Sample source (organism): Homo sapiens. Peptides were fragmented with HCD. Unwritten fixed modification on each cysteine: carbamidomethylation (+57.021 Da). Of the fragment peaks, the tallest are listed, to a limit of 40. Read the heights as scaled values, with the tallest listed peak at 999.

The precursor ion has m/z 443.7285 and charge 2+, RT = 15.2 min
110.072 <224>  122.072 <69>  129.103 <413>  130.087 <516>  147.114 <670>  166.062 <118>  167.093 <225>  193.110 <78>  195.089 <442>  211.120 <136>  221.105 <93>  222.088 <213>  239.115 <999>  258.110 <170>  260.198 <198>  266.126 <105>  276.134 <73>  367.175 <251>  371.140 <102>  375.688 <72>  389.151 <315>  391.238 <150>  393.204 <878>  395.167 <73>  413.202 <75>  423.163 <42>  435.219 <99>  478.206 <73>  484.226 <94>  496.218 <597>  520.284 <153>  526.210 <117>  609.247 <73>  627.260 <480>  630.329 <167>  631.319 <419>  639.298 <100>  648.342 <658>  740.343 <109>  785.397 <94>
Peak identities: [(110.07, "imm. H"), (129.10, "y1-H2O"), (130.09, "y1-NH3"), (147.11, "y1"), (211.12, "a2"), (221.11, "b2-H2O"), (239.12, "b2"), (258.11, "QE internal"), (260.20, "y2"), (266.13, "HQ internal"), (367.18, "b3"), (371.14, "QEM-H2O internal"), (389.15, "QEM internal"), (391.24, "y3"), (393.20, "y6++"), (395.17, "HQE internal"), (435.22, "precursor-NH3++"), (478.21, "b4-H2O"), (496.22, "b4"), (520.28, "y4"), (526.21, "HQEM internal"), (609.25, "b5-H2O"), (627.26, "b5"), (630.33, "y5-H2O"), (631.32, "y5-NH3"), (648.34, "y5"), (740.34, "b6"), (785.40, "y6")]
Possible peptides:
#1 THQEMIK	0.99
Elemental formula: C37H63N11O12S
Calculated mass: 885.4378 Da
Explained intensity: 84%
Protein: Methylthioribulose-1-phosphate dehydratase (APIP, Q96GX9)
Protein positions: 136-142
Organism: Homo sapiens
Observed mass: 885.442 Da
Residues whose order the peaks leave open: none